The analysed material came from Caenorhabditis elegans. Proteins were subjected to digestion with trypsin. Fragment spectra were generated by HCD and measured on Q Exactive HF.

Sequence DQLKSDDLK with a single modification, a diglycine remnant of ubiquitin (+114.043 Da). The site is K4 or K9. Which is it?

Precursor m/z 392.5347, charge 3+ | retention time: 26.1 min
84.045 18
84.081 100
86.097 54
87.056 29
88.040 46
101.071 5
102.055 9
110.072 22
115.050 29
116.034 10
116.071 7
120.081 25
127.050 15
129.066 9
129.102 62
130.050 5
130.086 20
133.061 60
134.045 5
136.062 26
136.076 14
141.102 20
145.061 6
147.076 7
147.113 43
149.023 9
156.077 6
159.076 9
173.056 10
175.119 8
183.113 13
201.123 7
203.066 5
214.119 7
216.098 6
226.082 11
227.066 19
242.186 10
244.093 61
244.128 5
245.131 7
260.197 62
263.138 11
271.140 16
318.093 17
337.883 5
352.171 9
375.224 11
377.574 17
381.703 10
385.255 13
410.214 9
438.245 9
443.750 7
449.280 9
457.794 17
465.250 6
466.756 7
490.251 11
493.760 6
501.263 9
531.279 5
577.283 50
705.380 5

So it is K4: DQLK(gg)SDDLK. It is K4, and not K9, that fits y1 at 147.113, y2 at 260.197 and y5 at 577.283.

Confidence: 0.99
What each peak is: 84.045 is immonium Q-NH3 | 84.081 is immonium K-NH3 | 86.097 is immonium L/I | 88.040 is a1 | 101.071 is immonium Q | 129.102 is y1-H2O | 130.086 is y1-NH3 | 147.113 is y1 | 216.098 is a2 | 226.082 is b2-H2O | 227.066 is b2-NH3 | 242.186 is y2-H2O | 244.093 is b2 | 260.197 is y2 | 318.093 is internal SDD | 375.224 is y3 | 410.214 is y6++ | 466.756 is y7++ | 490.251 is y4 | 577.283 is y5